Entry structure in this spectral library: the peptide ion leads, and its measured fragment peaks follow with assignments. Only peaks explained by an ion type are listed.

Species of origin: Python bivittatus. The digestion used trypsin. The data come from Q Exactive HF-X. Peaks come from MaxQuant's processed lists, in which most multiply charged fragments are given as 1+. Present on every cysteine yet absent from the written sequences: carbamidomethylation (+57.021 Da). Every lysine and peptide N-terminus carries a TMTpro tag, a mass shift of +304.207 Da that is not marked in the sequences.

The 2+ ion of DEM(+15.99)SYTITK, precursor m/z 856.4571
305.214 17 tag ion
392.246 4 a1
420.241 29 b1
451.319 42 y1
521.289 10 a2
549.284 16 b2
552.367 43 y2
632.321 7 b3-CH4SO
665.451 17 y3
696.319 5 b3
719.353 7 b4-CH4SO
766.499 21 y4
783.351 5 b4
847.447 5 p-H2O++
882.415 11 b5-CH4SO
918.418 4 a5
929.562 13 y5
946.414 7 b5
983.463 14 b6-CH4SO
1016.594 12 y6
1029.450 5 b6-H2O
1047.462 9 b6
1096.547 12 b7-CH4SO
1099.632 7 y7-CH4SO
1142.533 5 b7-H2O
1160.545 7 b7
1197.593 9 b8-CH4SO
1228.674 10 y8-CH4SO
1261.587 3 b8
1292.674 3 y8
1711.900 100 p
Match confidence: 99%

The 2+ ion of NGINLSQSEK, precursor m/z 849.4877
305.214 7 tag ion
391.262 1 a1
419.257 9 b1
451.320 12 y1
476.279 8 b2
561.368 6 a3
580.362 5 y2
589.363 12 b3
667.395 12 y3
675.411 1 a4
703.406 14 b4
778.425 2 y4-NH3
788.495 3 a5
816.490 11 b5
840.484 4 p-H2O++
864.471 1 y5-H2O
882.485 14 y5
885.511 1 b6-H2O
903.522 7 b6
995.570 6 y6
1003.585 1 a7
1013.570 2 b7-H2O
1031.581 6 b7
1090.611 1 a8
1092.595 1 y7-NH3
1109.613 10 y7
1118.614 4 b8
1222.698 1 y8
1229.645 1 b9-H2O
1230.629 1 b9-NH3
1247.656 5 b9
1279.718 5 y9
1697.967 100 p
Match confidence: 99%